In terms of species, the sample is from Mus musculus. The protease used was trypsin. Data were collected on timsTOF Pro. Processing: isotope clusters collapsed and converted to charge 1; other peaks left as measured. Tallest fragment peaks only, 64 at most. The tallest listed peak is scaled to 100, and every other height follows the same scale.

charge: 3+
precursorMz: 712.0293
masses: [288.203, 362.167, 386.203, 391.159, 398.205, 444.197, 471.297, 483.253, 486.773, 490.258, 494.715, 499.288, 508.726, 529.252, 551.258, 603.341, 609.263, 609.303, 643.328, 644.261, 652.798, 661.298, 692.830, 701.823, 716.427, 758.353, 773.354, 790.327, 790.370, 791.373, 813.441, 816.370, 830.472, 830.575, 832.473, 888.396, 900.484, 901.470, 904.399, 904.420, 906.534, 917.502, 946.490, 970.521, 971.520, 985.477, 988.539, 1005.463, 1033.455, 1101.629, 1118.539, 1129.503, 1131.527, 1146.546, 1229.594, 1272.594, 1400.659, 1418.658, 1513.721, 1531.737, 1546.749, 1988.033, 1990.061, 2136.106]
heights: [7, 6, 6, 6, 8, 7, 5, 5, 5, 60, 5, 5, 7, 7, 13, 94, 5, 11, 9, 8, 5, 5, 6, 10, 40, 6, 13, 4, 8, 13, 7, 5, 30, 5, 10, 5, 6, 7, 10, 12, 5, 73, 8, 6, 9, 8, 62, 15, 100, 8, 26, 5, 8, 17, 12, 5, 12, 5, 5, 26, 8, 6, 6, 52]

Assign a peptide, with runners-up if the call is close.
DKEGVNFNEIASNLISDIR
Estimated probability: 99%

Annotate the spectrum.
y2+ at 288.203; y3-NH3+ at 386.203; int FNE at 391.159; b8-NH3++ at 444.197; y4+ at 490.258; b9-NH3++ at 508.726; b5+ at 529.252; y5+ at 603.341; b11++ at 609.303; b12++ at 652.798; y6+ at 716.427; b7-NH3+ at 773.354; b7+ at 790.370; y7-NH3+ at 813.441; y7+ at 830.472; y8-NH3+ at 900.484; b8+ at 904.420; y8+ at 917.502; y9-H2O+ at 970.521; y9-NH3+ at 971.520; y9+ at 988.539; a9+ at 1005.463; b9+ at 1033.455; y10+ at 1101.629; a10+ at 1118.539; b10-NH3+ at 1129.503; b10+ at 1146.546; b13-H2O+ at 1400.659; b13+ at 1418.658; b14-H2O+ at 1513.721; b14+ at 1531.737

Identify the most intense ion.
The m/z 1033.455 peak is b9+, meaning the first 9 residues (DKEGVNFNE), charge 1+.

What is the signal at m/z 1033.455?
The m/z 1033.455 peak is b9+, meaning the first 9 residues (DKEGVNFNE), charge 1+.